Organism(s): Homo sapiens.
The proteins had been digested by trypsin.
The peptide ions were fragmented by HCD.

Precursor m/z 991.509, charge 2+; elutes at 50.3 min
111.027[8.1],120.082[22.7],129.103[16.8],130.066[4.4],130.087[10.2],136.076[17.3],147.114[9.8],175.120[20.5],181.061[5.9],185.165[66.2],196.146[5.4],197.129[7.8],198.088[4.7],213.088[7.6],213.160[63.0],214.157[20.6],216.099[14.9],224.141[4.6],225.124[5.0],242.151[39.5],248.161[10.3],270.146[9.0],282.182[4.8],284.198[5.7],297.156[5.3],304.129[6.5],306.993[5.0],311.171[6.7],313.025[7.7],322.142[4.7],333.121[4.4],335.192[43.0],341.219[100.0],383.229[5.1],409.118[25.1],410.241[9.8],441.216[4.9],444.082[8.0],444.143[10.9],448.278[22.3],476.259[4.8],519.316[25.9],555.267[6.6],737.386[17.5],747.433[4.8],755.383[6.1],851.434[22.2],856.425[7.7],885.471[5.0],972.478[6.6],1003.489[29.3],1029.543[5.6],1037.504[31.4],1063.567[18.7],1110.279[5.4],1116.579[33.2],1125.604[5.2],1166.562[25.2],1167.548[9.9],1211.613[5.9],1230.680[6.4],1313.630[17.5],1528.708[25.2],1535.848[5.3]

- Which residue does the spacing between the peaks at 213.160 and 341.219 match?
  Difference 128.059, in line with glutamine (Q) (residue mass 128.059).

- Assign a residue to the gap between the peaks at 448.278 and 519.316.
  The gap is 71.038, which matches alanine (A), residue mass 71.037.

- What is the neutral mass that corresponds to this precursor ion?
  It is 1981.003 Da, since (m/z − 1.00728) × 2 gives that value.

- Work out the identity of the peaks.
  y1 +K = 147.114 | y2 +T = 248.161 | y3 +S = 335.192 | y4 +L = 448.278 | y5 +A = 519.316 | y7 +SM = 737.386 | y8 +N = 851.434 | y9 +W = 1037.504 | y10 +E = 1166.562 | y11 +F = 1313.630 | y13 +SQ = 1528.708 | b2 +VI = 213.160 | b3 +Q = 341.219 | y1-H2O = 129.103 | y1-NH3 = 130.087 | a2 = 185.165 | int SQ-H2O = 198.088 | int IQ-CO = 214.157 | int SQ = 216.099 | int IQ = 242.151 | int NSM = 333.121 | Imm-F = 120.082

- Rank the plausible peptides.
  VIQISQFEWNSMALSTK (99%)